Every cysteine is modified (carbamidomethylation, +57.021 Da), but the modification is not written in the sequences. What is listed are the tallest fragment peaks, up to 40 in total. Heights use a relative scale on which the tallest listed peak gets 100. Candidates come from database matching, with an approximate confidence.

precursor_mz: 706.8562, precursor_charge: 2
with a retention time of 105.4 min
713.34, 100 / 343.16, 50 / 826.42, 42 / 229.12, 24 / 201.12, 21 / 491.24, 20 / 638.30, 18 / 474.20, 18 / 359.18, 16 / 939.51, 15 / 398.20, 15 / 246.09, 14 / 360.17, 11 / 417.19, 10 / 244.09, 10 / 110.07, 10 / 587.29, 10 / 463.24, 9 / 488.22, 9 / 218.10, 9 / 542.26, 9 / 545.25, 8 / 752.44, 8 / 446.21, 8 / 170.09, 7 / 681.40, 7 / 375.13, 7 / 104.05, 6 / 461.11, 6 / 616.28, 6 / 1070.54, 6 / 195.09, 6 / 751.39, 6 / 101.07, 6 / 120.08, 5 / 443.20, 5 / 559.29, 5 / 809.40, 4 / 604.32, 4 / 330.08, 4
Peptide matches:
* VENMIIPAQGHFG [99%]
Molecular formula: C63H97N17O18S; Share of listed intensity explained: 85%; Protein's organism: Homo sapiens; Observed mass: 1411.698 Da; Residues the ladder does not order: V1-E2, H11-G13
Assigned peaks:
m/z 101.07: imm. Q
m/z 104.05: imm. M
m/z 110.07: imm. H
m/z 120.08: imm. F
m/z 195.09: int GH
m/z 201.12: a2
m/z 218.10: int NM-CO
m/z 229.12: b2
m/z 244.09: int EN
m/z 246.09: int NM
m/z 343.16: b3
m/z 359.18: int NMI
m/z 360.17: y3
m/z 375.13: int ENM
m/z 417.19: y4
m/z 446.21: a4
m/z 474.20: b4
m/z 488.22: int ENMI
m/z 491.24: int PAQGH
m/z 545.25: y5
m/z 559.29: a5
m/z 587.29: b5
m/z 616.28: y6
m/z 638.30: int PAQGHF
m/z 713.34: y7
m/z 809.40: y8-NH3
m/z 826.42: y8
m/z 939.51: y9
m/z 1070.54: y10

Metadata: Sample: Homo sapiens. Recorded for this sample: material: cultured cells; method: SILAC triplex (light, medium, heavy), Q Exactive HCD DDA; mixed cell types: embryonic stem cells, embryonic stem cell-derived MSC, bone marrow-derived MSC; extract: chromatin-bound protein fraction; fraction: 4. How were the ions fragmented? By HCD.